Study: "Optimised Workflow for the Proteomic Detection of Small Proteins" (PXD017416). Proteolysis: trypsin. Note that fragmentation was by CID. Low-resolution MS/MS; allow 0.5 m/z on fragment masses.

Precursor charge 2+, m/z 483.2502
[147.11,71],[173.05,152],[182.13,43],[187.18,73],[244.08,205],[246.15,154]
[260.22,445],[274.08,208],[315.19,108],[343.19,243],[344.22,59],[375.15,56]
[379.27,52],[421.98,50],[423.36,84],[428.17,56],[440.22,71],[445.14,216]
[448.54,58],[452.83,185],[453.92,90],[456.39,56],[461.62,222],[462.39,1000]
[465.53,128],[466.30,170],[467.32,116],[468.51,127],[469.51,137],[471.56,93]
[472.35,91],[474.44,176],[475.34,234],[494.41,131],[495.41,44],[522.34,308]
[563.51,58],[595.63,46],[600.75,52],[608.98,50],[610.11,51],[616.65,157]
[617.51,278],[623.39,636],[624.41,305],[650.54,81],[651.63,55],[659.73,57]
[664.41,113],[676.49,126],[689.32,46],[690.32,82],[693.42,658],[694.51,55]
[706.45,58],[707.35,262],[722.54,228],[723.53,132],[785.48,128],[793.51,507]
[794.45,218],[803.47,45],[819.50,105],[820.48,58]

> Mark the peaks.
y1 +K (147.11), y2 +I (260.22), y3 +Y (423.36), y4 +A (494.41), y5 +E (623.39), y6 +V (722.54), y7 +A (793.51), b1 +[Carbamyl]-E (173.05), b2 +A (244.08), b3 +V (343.19), b6 +EAY (706.45), b7 +I (819.50), b6-NH3 (689.32), a3 (315.19), p-H2O++ (474.44), y4 isotope (495.41), y5 isotope (624.41), y6 isotope (723.53), y7 isotope (794.45), b7 isotope (820.48)

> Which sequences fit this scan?
[Carbamyl]-EAVEAYIK (0.90)

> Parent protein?
Leucine--tRNA ligase (leuS, P36430), residues 276 to 283.

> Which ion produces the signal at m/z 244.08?
The identity of the m/z 244.08 peak is b2: the first 2 residues (EA), charge 1+.

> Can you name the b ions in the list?
b1, b2, b3, b6 and b7.

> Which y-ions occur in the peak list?
y1, y2, y3, y4, y5, y6 and y7.